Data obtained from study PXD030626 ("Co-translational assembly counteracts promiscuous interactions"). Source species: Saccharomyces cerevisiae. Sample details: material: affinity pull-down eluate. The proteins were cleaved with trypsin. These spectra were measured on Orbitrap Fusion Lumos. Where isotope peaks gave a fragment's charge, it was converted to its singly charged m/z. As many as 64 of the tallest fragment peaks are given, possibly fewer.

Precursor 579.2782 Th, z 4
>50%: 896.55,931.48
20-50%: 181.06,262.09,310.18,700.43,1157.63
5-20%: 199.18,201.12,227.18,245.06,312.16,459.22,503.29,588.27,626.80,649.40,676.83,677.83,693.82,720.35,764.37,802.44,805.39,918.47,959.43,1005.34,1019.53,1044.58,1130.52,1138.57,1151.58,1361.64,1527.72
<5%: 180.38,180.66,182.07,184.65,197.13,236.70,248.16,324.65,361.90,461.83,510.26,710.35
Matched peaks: y2 +YK = 310.18, y6 = 805.39, y7 +I = 918.47, y8 +T = 1019.53, y8^2+ = 510.26, y11^2+ +TTM = 676.83, y12^2+ +S = 720.35, y16^2+ = 959.43, b2 +SL = 201.12
Possible sequences:
- SLPVDFESSTTMTIDKHDYK 90%
PTMs: none | Elemental formula: C101H156N24O36S | Bond coverage: 8 of 19 | Protein match: DNA-directed RNA polymerase I subunit RPA34 (RPA34, P47006) | Protein positions: 69-88 | Observed mass: 2313.084 Da